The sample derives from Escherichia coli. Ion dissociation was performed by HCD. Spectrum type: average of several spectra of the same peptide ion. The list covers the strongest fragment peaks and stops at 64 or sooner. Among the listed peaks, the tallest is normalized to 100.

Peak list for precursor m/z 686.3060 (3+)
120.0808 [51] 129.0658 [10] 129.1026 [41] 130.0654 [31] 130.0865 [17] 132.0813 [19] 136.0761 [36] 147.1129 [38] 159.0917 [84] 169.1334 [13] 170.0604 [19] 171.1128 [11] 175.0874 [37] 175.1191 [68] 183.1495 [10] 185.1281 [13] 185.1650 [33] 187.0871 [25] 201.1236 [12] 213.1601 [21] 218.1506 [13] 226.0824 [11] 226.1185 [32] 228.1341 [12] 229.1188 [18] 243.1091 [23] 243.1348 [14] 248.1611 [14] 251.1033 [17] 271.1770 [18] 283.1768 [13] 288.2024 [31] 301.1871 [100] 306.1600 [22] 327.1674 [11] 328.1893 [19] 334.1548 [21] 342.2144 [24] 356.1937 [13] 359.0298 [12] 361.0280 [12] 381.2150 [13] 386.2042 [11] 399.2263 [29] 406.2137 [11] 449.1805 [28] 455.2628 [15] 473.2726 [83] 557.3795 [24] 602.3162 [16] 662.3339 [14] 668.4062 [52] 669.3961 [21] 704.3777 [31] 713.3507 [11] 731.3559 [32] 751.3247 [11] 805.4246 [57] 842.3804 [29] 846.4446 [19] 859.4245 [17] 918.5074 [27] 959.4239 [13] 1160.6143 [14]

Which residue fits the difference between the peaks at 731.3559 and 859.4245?
The two peaks differ by 128.0686; this matches glutamine (Q), residue mass 128.0586.

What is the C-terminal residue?
K, lysine.

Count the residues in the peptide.
16 residues in total.

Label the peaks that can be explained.
147.1129 = y1 | 248.1611 = y2 | 473.2726 = y4 | 602.3162 = y5 | 731.3559 = y6 | 859.4245 = y7 | 334.1548 = b2 | 449.1805 = b3 | 129.1026 = y1-H2O | 130.0865 = y1-NH3 | 455.2628 = y4-H2O | 228.1341 = y4-H2O²⁺ | 713.3507 = y6-H2O | 842.3804 = y7-NH3 | 306.1600 = a2 | 327.1674 = int PQT | 120.0808 = F immonium | 136.0761 = Y immonium | 159.0917 = W immonium

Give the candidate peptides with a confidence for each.
1. FWDYQQGSWQEEPQTK, 99%

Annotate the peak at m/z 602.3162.
It is y5 at m/z 602.3162: the last 5 residues (EPQTK), charge 1+.

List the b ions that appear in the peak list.
b2 and b3.

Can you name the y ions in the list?
y1, y2, y4, y5, y6 and y7.